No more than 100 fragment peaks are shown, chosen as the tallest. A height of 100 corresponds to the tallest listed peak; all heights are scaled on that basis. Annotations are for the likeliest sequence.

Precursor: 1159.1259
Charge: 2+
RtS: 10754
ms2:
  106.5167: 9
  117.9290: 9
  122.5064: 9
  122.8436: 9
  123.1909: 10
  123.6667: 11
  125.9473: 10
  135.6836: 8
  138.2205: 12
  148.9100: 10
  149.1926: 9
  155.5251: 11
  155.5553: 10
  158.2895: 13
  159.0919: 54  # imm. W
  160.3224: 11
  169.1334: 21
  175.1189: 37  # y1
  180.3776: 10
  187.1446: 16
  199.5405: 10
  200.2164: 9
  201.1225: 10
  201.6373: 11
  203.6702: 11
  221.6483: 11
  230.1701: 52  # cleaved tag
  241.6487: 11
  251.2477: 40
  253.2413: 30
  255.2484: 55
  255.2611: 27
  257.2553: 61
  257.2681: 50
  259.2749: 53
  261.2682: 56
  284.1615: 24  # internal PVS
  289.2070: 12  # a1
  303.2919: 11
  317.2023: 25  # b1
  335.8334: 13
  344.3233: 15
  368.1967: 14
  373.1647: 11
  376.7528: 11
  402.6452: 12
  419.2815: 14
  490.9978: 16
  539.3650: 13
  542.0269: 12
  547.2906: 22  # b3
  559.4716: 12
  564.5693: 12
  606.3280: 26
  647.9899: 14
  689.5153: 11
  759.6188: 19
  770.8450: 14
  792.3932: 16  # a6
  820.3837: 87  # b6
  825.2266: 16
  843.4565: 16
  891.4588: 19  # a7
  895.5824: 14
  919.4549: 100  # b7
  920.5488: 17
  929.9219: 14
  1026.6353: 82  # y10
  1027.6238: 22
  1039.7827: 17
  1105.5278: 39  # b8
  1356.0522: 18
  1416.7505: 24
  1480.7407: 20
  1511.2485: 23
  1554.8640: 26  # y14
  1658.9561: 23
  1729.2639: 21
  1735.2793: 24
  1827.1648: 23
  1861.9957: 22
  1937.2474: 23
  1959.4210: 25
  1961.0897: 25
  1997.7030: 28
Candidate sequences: {"[+229.1629]-STESEGVWWPVSVTGIVVR": "90%"}
Chemical formula: C103[13C]4H166N25[15N]O31
Mass error: +2.4 ppm
Explained intensity: 31%
Bond coverage: 8 of 18
From protein: Uncharacterized protein (MGAL_10B041942, A0A8B6ED70)
Organism: Mytilus galloprovincialis
Observed mass: 2316.237 Da
Order not shown by the fragments: T2-E3, S4-E5, P10-V18

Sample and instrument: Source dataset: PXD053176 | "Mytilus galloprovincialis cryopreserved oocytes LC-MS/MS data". In terms of species, the sample is from Mytilus galloprovincialis. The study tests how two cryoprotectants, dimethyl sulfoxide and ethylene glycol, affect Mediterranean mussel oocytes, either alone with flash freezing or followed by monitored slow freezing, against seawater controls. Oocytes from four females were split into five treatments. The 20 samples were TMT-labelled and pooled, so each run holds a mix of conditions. Conditions of this sample: material: oocytes; multiplexed conditions: seawater control, DMSO 1.5 M, ethylene glycol 1.5 M, each cryoprotectant with flash freezing or monitored slow freezing; fraction: 6. The protein sample was treated with trypsin for digestion. Measured on LTQ Orbitrap Elite.